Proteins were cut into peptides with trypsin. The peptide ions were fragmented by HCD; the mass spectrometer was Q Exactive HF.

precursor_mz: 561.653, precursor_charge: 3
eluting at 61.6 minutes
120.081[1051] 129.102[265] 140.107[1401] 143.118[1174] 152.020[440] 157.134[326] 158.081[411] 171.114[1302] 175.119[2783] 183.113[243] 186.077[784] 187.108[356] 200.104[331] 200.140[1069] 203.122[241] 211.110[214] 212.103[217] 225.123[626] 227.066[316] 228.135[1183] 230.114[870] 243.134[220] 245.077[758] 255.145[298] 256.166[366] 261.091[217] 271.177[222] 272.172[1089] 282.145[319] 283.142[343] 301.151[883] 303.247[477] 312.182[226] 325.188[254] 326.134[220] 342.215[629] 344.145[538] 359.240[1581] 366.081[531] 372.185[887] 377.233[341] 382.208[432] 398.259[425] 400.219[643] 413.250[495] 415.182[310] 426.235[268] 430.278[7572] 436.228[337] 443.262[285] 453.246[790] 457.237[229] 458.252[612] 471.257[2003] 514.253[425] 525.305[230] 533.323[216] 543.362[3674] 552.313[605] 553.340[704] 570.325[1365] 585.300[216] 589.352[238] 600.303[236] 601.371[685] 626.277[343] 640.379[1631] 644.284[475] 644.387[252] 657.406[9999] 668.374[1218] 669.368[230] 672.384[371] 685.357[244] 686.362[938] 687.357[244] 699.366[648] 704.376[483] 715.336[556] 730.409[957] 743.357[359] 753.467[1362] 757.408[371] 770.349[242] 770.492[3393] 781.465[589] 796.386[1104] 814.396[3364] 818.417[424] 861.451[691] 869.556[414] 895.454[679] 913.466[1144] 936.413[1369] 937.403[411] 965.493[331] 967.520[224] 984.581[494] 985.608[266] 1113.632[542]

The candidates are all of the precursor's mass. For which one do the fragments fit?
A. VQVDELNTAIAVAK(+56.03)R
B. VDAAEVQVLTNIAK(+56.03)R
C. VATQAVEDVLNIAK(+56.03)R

VATQAVEDVLNIAK(+56.03)R, listed as C.

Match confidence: 0.90
Identified fragments:
175.119: y1
359.240: y2
430.278: y3
543.362: y4
657.406: y5
770.492: y6
869.556: y7
984.581: y8
1113.632: y9
171.114: b2
400.219: b4
471.257: b5
570.325: b6
699.366: b7
814.396: b8
913.466: b9
342.215: y2-17
413.250: y3-17
640.379: y5-17
753.467: y6-17
377.233: y6-17^2
382.208: b4-18
453.246: b5-18
552.313: b6-18
796.386: b8-18
895.454: b9-18
143.118: a2
443.262: a5
200.104: internal QA
200.140: internal LN-28
212.103: internal TQ-18
227.066: internal ED-18
228.135: internal LN
230.114: internal TQ
245.077: internal ED
256.166: internal AK(+56.03)
283.142: internal ATQ-18
301.151: internal ATQ
326.134: internal VED-18
344.145: internal VED
415.182: internal AVED